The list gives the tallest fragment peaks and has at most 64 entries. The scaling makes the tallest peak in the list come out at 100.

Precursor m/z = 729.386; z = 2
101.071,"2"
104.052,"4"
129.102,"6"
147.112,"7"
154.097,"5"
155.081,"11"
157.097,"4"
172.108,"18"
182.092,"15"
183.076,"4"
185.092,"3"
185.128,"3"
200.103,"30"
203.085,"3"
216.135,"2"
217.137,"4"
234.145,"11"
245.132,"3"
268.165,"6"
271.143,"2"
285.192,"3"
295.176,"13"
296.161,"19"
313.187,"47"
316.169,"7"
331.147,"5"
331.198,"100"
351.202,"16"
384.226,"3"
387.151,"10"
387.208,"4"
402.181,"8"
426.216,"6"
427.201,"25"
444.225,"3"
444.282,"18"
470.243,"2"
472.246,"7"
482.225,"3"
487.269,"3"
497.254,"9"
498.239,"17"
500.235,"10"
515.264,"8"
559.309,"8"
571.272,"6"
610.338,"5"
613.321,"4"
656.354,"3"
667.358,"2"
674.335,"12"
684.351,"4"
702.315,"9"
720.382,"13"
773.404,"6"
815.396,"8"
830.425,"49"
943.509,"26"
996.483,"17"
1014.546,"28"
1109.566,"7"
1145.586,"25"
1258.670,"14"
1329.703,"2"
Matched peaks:
y1 +K	147.112
y2 +S	234.145
y3 +P	331.198
y4 +I	444.282
y5 +D	559.309
y6 +D	674.335
y7 +V	773.404
y7++	387.208
y8 +G	830.425
y9 +I	943.509
y10 +A	1014.546
y11 +M	1145.586
y12 +I	1258.670
y13 +A	1329.703
b2 +QA	200.103
b3 +I	313.187
b4 +M	444.225
b5 +A	515.264
y1-H2O	129.102
y2-H2O	216.135
y13-H2O++	656.354
b2-H2O	182.092
b2-NH3	183.076
b3-H2O	295.176
b3-NH3	296.161
b4-H2O	426.216
b4-NH3	427.201
b5-H2O	497.254
b5-NH3	498.239
b6-H2O	610.338
b7-H2O	667.358
b10-H2O	996.483
b11-H2O	1109.566
a1	101.071
a2	172.108
a3	285.192
a5	487.269
precursor-H2O++	720.382
internal GV	157.097
internal PS	185.092
internal AI	185.128
internal MA	203.085
internal IM-CO	217.137
internal IM	245.132
internal AIM	316.169
internal GVDD	387.151
immonium M	104.052
Candidates:
* QAIMAIGVDDIPSK (very strong, 99%)
Mods: none; Monoisotopic mass: 1456.7596 Da; Cleavages seen: 13 of 13; Order not fixed by the main ion series: none

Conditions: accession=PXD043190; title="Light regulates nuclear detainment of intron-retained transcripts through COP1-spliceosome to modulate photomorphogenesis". Source species: Arabidopsis thaliana. Recorded for this sample: genotype: DCS3 overexpression (HA tag); treatment: immunoprecipitation bait DCS3 (HA tag). Protease: trypsin. The fragmentation method was HCD, and the measurements were made on Orbitrap Fusion.